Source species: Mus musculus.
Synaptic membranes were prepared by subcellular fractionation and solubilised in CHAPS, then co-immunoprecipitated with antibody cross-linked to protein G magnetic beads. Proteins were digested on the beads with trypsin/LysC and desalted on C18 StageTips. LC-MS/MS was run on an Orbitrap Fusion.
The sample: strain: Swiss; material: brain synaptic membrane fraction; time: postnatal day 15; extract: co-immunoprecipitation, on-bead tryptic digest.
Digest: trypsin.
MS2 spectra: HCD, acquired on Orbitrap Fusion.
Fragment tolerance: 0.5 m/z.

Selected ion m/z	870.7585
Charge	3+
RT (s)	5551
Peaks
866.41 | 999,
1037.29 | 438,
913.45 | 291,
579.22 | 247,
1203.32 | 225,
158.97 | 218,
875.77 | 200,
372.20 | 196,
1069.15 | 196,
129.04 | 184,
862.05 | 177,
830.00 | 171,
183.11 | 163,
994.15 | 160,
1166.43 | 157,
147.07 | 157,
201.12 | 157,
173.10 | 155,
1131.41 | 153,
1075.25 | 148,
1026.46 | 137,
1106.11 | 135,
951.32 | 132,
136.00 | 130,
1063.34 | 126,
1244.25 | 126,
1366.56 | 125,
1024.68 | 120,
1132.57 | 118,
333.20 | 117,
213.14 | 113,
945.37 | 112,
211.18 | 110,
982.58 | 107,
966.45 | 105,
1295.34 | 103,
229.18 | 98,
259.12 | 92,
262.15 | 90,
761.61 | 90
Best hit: SLISDKTAEWIAEEEDDVFVASR
Probability: 99%
Close rivals: none in contention
PTMs: none
Monoisotopic mass: 2609.2497 Da
Share of listed intensity explained: 33%
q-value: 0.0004
Protein match: NHS-like protein 2 (Nhsl2, B1AXH1)
Location: 1080-1102
Observed mass: 2609.254 Da
Order not shown by the fragments: S1-L2, I3-E9, E15-V18, F19-V20, S22-R23
Fragment annotation:
262.15 y2 +SR
333.20 y3 +A
579.22 y5 +FV
1037.29 y9
1166.43 y10 +E
1295.34 y11 +E
1366.56 y12 +A
201.12 b2 +SL
945.37 b9
1131.41 b10 +W
183.11 b2-H2O
173.10 a2
158.97 immonium W
1132.57 b10 M+1